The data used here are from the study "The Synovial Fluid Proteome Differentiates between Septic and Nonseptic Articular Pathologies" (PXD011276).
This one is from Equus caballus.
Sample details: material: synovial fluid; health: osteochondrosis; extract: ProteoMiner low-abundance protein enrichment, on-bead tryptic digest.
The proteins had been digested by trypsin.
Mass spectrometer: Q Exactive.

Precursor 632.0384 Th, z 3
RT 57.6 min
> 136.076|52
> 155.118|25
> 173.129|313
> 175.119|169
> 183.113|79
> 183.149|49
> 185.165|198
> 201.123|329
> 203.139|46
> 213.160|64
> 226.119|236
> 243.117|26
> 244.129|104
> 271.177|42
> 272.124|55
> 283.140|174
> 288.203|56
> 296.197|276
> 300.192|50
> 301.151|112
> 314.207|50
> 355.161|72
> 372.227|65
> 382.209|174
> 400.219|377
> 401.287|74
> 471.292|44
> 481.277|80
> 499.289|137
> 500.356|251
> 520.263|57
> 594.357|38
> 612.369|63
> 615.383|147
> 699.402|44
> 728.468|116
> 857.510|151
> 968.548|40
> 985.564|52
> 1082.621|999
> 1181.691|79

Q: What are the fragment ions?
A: 175.12 (y1), 288.20 (y2), 401.29 (y3), 500.36 (y4), 615.38 (y5), 728.47 (y6), 857.51 (y7), 985.56 (y8), 1082.62 (y9), 1181.69 (y10), 201.12 (b2), 314.21 (b3), 271.18 (y2-NH3), 968.55 (y8-NH3), 183.11 (b2-H2O), 296.20 (b3-H2O), 173.13 (a2), 185.17 (LV-CO internal), 213.16 (LV internal), 226.12 (PQ internal), 244.13 (DK internal), 272.12 (VGD internal), 300.19 (SLV internal), 301.15 (GDK internal), 355.16 (PQE internal), 400.22 (VGDK internal)

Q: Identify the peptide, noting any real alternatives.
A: LSLVGDKVPQELDVLLR
Probability correct: 0.99

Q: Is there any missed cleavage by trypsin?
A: Missed after K7; count 1.

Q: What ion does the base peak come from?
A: The ion y9 accounts for m/z 1082.621: the last 9 residues (PQELDVLLR), charge 1+.

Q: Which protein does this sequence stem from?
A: Phospholipid transfer protein (PLTP, F7CR03), residues 339 to 355.